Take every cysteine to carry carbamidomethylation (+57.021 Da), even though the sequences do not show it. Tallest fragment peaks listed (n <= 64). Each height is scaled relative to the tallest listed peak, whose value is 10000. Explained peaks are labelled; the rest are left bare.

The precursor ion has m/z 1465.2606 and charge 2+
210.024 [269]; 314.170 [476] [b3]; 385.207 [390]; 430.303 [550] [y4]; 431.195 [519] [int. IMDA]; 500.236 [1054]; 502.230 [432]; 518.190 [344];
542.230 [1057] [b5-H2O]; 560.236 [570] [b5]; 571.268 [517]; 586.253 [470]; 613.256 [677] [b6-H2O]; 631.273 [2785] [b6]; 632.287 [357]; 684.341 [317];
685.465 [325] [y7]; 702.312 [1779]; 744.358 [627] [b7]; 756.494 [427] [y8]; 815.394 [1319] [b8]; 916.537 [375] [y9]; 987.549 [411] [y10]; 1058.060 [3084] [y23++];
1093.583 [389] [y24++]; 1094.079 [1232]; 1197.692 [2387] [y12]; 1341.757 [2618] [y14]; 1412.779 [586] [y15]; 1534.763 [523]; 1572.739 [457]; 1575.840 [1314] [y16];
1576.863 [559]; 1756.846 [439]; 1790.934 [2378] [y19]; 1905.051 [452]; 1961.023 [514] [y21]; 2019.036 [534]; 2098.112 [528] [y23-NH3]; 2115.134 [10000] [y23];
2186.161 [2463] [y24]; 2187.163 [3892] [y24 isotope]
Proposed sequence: AEIMDAIAPGGLGGTYAGSPIACAAALAVLK
Estimated probability: 99%
Chemical formula: C129H213N33O40S2
Intensity explained: 80%
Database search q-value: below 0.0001
Source protein: 5-aminovalerate aminotransferase DavT (davT, Q9I6M4)
Species: Pseudomonas aeruginosa
Measured neutral mass: 2928.507 Da

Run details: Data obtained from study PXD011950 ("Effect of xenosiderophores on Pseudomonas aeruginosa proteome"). The analysed material came from Pseudomonas aeruginosa PAO1. Conditions of this sample: strain: PAO1; material: cell lysate; medium: iron-starvation medium. Digested with trypsin. Analysis was carried out on Q Exactive.